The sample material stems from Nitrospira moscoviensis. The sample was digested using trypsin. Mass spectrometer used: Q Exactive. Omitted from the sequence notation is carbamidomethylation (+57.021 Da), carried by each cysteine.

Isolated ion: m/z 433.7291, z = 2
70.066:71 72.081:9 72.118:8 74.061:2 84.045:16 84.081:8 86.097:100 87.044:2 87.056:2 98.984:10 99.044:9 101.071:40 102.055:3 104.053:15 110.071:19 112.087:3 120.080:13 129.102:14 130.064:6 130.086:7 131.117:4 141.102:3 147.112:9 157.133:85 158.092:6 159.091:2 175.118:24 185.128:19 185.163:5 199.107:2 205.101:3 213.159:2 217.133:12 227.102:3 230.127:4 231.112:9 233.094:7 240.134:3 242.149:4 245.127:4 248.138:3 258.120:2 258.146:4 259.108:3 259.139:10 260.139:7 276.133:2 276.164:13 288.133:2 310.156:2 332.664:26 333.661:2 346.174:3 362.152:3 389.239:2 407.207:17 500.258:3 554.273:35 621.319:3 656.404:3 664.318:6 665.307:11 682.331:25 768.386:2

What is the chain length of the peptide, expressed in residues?
It has 7 residues.

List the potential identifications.
ALQFMTR
Certainty: high

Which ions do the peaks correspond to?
[(86.097, "L/I immonium"), (157.133, "a2"), (101.071, "Q immonium"), (554.273, "y4"), (332.664, "y5-H2O 2+"), (682.331, "y5"), (175.118, "y1"), (185.128, "b2"), (407.207, "y3"), (84.045, "Q-NH3 immonium"), (104.053, "M immonium"), (120.080, "F immonium"), (276.164, "y2"), (665.307, "y5-NH3"), (259.139, "y2-NH3"), (233.094, "internal MT"), (664.318, "y5-H2O"), (158.092, "y1-NH3"), (242.149, "internal LQ"), (248.138, "internal QF-CO"), (112.087, "R-NH3 immonium"), (205.101, "internal MT-CO"), (74.061, "T immonium"), (276.133, "internal QF")]

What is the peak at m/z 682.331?
The ion observed at m/z 682.331 is y5. It represents the last 5 residues (QFMTR), charge 1+.